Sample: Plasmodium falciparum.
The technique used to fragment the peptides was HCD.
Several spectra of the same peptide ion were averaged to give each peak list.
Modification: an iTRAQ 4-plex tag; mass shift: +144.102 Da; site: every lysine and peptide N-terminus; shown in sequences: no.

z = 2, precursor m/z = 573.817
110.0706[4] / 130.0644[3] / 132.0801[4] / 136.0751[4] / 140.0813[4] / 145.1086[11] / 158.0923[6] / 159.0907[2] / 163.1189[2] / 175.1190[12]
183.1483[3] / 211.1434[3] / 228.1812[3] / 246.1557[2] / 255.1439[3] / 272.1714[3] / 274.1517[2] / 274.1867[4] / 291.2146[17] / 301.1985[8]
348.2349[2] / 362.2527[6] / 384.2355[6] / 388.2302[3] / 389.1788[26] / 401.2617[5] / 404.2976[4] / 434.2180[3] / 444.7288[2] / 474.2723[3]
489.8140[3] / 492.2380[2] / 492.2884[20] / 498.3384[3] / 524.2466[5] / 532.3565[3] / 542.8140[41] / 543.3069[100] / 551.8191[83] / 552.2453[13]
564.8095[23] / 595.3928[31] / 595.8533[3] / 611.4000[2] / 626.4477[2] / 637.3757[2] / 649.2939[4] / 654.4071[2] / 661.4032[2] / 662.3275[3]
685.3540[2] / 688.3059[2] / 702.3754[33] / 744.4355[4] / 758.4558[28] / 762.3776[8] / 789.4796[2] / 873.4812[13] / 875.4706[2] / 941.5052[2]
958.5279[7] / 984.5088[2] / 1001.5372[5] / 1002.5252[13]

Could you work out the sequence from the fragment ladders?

Given a precursor m/z of 573.817 and a charge of 2+, the neutral mass equals 1145.619 Da.

y ions: C-terminus first, starting mass water plus a proton (19.018):
y1 175.1190: +156.1012 = R
y2 272.1714: +97.0524 = P
y4 498.3384: +226.1670 = perhaps L/I + L/I
y5 595.3928: +97.0544 = P
y6 758.4558: +163.0630 = Y
y7 873.4812: +115.0254 = D
MH+ - last y ion: 273.15 = E with the terminal +144.10

b-ion series, N-terminus onward, starting at 1.007 (a proton):
b1 274.1517: +273.1444 = E with the terminal +144.10
b2 389.1788: +115.0271 = D
b3 552.2453: +163.0665 = Y
b4 649.2939: +97.0486 = P
b5 762.3776: +113.0837 = L/I
b6 875.4706: +113.0930 = L/I
From the last b ion to the whole peptide (MH+ - H2O): 253.15 = maybe P + R; order not shown

Result: EDYPLLPR, 1145.620 Da (calculated). The masses do not tell L from I, so that choice is not read from the ladders.

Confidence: 0.99
Interpreted peaks: 175.1190 [y1], 272.1714 [y2], 498.3384 [y4], 595.3928 [y5], 758.4558 [y6], 873.4812 [y7], 274.1517 [b1], 389.1788 [b2], 552.2453 [b3], 649.2939 [b4], 762.3776 [b5], 875.4706 [b6], 158.0923 [y1-NH3], 255.1439 [y2-NH3], 246.1557 [a1], 524.2466 [a3], 564.8095 [parent-H2O^2], 136.0751 [immonium Y], 145.1086 [whole tag]